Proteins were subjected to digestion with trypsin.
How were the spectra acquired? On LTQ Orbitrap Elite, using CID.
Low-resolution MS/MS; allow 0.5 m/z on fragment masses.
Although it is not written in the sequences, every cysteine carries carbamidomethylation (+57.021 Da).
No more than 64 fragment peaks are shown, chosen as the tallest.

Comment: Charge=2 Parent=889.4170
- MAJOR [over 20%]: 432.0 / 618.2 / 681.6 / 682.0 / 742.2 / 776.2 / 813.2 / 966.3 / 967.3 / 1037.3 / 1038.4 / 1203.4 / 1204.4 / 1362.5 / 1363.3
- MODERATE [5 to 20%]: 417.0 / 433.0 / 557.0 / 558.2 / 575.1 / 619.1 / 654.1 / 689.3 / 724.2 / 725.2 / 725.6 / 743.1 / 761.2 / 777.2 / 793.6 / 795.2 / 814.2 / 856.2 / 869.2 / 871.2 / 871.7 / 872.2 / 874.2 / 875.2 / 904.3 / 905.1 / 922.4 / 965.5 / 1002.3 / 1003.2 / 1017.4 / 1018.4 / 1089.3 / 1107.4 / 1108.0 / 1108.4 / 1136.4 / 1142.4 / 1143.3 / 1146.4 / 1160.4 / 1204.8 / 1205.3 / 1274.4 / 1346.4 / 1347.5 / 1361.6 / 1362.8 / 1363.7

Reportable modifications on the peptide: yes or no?
Nope.

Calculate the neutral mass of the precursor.
1776.819 Da, calculated as (m/z − 1.00728) × 2.

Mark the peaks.
m/z 432.0: y4
m/z 618.2: y5 +W
m/z 689.3: y6 +A
m/z 776.2: y7 +S
m/z 904.3: y8 +Q
m/z 1017.4: y9 +I
m/z 1146.4: y10 +E
m/z 1203.4: y11 +G
m/z 1274.4: y12 +A
m/z 1361.6: y13 +S
m/z 681.6: y13(2+)
m/z 417.0: b4
m/z 575.1: b6 +SA
m/z 761.2: b8 +GE
m/z 874.2: b9 +I
m/z 1002.3: b10 +Q
m/z 1089.3: b11 +S
m/z 1160.4: b12 +A
m/z 1346.4: b13 +W
m/z 557.0: b6-H2O
m/z 856.2: b9-H2O
m/z 1142.4: b12-H2O
m/z 433.0: y4 isotope
m/z 619.1: y5 isotope
m/z 777.2: y7 isotope
m/z 1003.2: b10 isotope
m/z 1018.4: y9 isotope
m/z 1204.4: y11 isotope

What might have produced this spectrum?
  SAEESAGEIQSAWDGIK [99%]

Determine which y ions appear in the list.
y4, y5, y6, y7, y8, y9, y10, y11, y12 and y13.

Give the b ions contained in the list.
b4, b6, b8, b9, b10, b11, b12 and b13.